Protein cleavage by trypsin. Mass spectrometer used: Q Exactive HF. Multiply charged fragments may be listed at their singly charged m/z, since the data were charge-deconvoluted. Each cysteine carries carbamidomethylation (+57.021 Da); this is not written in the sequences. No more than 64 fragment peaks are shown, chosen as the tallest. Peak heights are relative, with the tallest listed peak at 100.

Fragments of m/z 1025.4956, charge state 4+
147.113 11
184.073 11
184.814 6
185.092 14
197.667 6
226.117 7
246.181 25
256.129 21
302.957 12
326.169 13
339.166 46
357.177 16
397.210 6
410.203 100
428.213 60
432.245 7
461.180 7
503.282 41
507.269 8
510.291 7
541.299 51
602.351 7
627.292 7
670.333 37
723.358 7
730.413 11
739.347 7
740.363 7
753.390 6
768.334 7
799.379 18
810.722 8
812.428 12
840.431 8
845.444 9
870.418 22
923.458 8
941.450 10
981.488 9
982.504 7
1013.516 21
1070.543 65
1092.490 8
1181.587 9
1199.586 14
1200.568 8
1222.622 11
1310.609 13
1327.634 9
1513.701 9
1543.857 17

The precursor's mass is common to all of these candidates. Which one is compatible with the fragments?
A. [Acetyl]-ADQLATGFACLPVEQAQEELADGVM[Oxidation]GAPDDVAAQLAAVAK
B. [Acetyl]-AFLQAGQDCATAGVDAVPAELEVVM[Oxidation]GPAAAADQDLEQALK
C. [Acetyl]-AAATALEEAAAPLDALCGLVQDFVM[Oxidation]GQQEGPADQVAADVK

C
Matched b and y ions stand at 1 for A, 1 for B and 22 for C.

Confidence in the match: very strong
Annotation:
* 147.113 = y1
* 185.092 = b2
* 226.117 = int(GPA)
* 246.181 = y2
* 256.129 = b3
* 326.169 = int(PLD)
* 339.166 = b4-H2O
* 357.177 = b4
* 397.210 = int(APLD)
* 410.203 = b5-H2O
* 428.213 = b5
* 432.245 = y4
* 461.180 = int(M[Oxidation]GQQ)
* 503.282 = y5
* 507.269 = y10²⁺
* 510.291 = int(PLDAL)
* 541.299 = b6
* 602.351 = y6
* 670.333 = b7
* 730.413 = y7
* 799.379 = b8
* 845.444 = y8
* 870.418 = b9
* 923.458 = b10-H2O
* 941.450 = b10
* 1013.516 = y10
* 1070.543 = y11
* 1181.587 = y12-H2O
* 1199.586 = y12
* 1200.568 = y23-H2O²⁺
* 1222.622 = b13
* 1310.609 = y13-NH3
* 1327.634 = y13